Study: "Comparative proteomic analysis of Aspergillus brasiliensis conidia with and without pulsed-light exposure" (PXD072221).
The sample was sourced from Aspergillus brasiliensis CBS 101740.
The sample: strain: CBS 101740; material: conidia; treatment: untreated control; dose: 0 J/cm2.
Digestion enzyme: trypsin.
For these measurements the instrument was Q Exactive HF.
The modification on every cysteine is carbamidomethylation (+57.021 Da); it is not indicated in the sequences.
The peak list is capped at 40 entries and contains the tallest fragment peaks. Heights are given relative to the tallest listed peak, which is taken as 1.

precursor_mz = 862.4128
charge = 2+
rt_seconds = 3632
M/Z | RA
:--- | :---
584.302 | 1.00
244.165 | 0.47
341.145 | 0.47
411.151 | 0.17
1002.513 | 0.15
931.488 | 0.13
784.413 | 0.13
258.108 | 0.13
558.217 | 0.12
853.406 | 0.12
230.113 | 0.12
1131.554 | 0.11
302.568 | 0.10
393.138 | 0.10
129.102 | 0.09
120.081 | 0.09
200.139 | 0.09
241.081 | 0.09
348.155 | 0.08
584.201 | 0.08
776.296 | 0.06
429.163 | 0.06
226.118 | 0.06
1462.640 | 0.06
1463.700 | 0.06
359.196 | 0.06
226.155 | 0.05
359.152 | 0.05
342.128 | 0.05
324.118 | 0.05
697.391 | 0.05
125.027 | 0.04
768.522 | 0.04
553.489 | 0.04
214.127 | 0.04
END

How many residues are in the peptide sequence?
15 amino acid residues.

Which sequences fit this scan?
1. QETSFEAFSIPQDPK: 99%

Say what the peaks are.
Imm-F 120.081, y1-H2O+ 129.102, internal-PQ 226.118, y2-H2O+ 226.155, a2+ 230.113, b2-NH3+ 241.081, y2+ 244.165, b2+ 258.108, b3-H2O+ 341.145, b3-NH3+ 342.128, internal-FEA 348.155, b3+ 359.152, y3+ 359.196, b4-NH3+ 429.163, y5+ 584.302, y6+ 697.391, b7-NH3+ 776.296, y7+ 784.413, parent-H2O++ 853.406, y8+ 931.488, y9+ 1002.513, y10+ 1131.554, b13-H2O+ 1462.640

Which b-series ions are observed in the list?
b2 and b3.